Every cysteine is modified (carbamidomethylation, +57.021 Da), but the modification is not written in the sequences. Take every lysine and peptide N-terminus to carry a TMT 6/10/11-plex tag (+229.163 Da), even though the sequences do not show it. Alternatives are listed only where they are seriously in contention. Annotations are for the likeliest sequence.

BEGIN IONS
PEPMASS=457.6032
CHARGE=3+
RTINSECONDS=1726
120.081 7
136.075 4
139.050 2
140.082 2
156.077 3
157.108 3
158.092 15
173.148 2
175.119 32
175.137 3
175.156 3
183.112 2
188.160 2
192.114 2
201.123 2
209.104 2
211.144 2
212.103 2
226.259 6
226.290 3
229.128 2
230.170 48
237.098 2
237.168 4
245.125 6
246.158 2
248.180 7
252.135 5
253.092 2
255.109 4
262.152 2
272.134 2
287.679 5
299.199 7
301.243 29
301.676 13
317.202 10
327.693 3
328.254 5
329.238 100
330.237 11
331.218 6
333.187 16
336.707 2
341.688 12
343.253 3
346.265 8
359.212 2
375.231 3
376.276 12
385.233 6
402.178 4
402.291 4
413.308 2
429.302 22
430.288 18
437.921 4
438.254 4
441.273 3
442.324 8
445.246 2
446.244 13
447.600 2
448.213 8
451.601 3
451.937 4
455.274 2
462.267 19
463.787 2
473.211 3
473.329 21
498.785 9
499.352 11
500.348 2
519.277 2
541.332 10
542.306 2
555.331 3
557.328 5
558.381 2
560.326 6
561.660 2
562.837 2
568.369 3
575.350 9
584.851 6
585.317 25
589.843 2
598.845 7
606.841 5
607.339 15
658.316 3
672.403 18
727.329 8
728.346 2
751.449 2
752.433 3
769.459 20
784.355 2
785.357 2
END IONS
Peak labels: 175.119 y1, 262.152 y2, 375.231 y3, 462.267 y4, 575.350 y5, 672.403 y6, 336.707 y6^2+, 769.459 y7, 385.233 y7^2+, 331.218 b1, 446.244 b2, 301.676 b3^2+, 455.274 b6^2+, 498.785 b7^2+, 555.331 b8^2+, 598.845 b9^2+, 157.108 y1-H2O, 158.092 y1-NH3, 245.125 y2-NH3, 445.246 y4-NH3, 751.449 y7-H2O, 752.433 y7-NH3, 585.317 b3-NH3, 341.688 b4-NH3^2+, 589.843 b9-H2O^2+, 451.601 prec-H2O^3+, 230.170 intact tag, 451.937 prec-H2O^3+ isotope
Best match: TN(+0.98)RPPLSLSR
Posterior probability: 99%
Formula: C56[13C]4H104N17[15N]O18
Monoisotopic mass: 1369.7881 Da
Precursor mass error: -0.2 ppm
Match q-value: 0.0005
Protein: Large ribosomal subunit protein eL18 (RPL18, Q07020)
Location: 56-65
Protein's organism: Homo sapiens
Observed mass: 1369.788 Da
Order not fixed by the main ion series: none

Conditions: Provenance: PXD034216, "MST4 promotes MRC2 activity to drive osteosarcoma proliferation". Sample species: Homo sapiens. Conditions of this sample: strain: SaOS-2; material: osteosarcoma cells; tmt mix: MST4 overexpression and empty vector control, three replicates each. Protein cleavage by trypsin. Peptides were fragmented with HCD and the spectra were recorded on Orbitrap Fusion.